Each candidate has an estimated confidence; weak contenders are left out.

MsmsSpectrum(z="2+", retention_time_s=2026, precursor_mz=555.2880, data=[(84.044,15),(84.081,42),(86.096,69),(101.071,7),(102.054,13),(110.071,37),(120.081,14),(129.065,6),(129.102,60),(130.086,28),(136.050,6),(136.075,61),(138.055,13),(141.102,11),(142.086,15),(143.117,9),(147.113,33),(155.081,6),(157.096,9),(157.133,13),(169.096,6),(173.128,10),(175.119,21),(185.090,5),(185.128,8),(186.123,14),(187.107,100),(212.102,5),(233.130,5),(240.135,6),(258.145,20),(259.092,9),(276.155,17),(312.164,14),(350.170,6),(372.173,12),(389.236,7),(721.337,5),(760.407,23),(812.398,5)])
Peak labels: y1 at 147.113; y2 at 276.155; y3 at 389.236; y6 at 760.407; b2 at 350.170; b5 at 721.337; y1-18 at 129.102; y1-17 at 130.086; y2-18 at 258.145; EEL internal at 372.173; imm E-18 at 84.044; imm K-17 at 84.081; imm L/I at 86.096; imm E at 102.054; imm Y at 136.075
Best hit: YK[Carboxymethyl]EELIEK (moderate)
Measured neutral mass: 1108.561 Da

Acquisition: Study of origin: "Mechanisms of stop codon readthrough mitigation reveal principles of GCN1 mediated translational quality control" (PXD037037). The study's record names Caenorhabditis elegans and Homo sapiens. Protease for the digest: trypsin. Instrument and fragmentation method: Q Exactive HF, HCD.